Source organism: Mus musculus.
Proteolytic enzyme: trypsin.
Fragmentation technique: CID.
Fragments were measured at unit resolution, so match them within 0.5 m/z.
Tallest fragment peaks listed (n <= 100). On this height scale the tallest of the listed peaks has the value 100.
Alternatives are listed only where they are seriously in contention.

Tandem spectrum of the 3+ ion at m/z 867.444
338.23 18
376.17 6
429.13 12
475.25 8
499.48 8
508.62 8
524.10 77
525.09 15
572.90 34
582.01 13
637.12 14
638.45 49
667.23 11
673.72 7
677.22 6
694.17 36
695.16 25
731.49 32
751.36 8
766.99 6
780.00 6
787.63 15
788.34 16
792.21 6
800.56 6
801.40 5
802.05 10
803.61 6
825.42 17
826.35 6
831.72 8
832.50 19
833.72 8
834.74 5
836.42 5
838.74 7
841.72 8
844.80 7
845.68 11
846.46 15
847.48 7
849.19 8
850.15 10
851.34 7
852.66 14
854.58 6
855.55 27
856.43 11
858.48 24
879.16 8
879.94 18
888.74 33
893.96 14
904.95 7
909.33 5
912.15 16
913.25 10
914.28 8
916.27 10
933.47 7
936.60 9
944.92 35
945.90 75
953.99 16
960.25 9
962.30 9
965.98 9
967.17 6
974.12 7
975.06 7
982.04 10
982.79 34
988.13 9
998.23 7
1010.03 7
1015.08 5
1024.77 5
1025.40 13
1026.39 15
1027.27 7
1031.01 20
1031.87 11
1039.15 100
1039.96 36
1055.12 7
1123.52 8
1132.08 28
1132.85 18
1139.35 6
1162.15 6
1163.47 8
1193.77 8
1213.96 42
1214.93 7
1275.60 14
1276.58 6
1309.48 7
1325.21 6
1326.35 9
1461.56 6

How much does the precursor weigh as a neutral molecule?
2599.310 Da, obtained as 3 × (m/z − 1.00728).

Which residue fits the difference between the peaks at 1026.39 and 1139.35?
A residue mass of 113.08, that of leucine or isoleucine (L/I), matches the observed gap of 112.96.

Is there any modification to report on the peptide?
Yes, the peptide bears a TMT 6/10/11-plex tag on the N-terminus.

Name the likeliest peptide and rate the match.
(tmt)-QAPPQYTFIGELNSMGIWYR
Probability: 99%
Alternatives: none in contention

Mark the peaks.
y2 338.23, y3 524.10, y4 637.12, y5 694.17, y6 825.42, y7 912.15, y8 1026.39, y9 1139.35, b2 429.13, b5 751.36, b9 1275.60, b9^2 638.45, b10^2 667.23, b11 1461.56, b11^2 731.49, b12^2 788.34, b13^2 844.80, b14^2 888.74, b15^2 953.99, b16^2 982.79, b17^2 1039.15, b18^2 1132.08, b19^2 1213.96, y5-NH3 677.22, b15-H2O^2 944.92, y3 M+1 525.09, y6 M+1 826.35, y7 M+1 913.25, y8 M+1 1027.27, b9 M+1 1276.58

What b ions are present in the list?
b2, b5, b9, b10, b11, b12, b13, b14, b15, b16, b17, b18 and b19.

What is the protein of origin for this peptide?
Multivesicular body subunit 12B (Mvb12b, Q6KAU4), residues 169 to 188.

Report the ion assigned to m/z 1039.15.
At m/z 1039.15: b17^2, corresponding to the first 17 residues (QAPPQYTFIGELNSMGI), charge 2+.

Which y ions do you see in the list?
y2, y3, y4, y5, y6, y7, y8 and y9.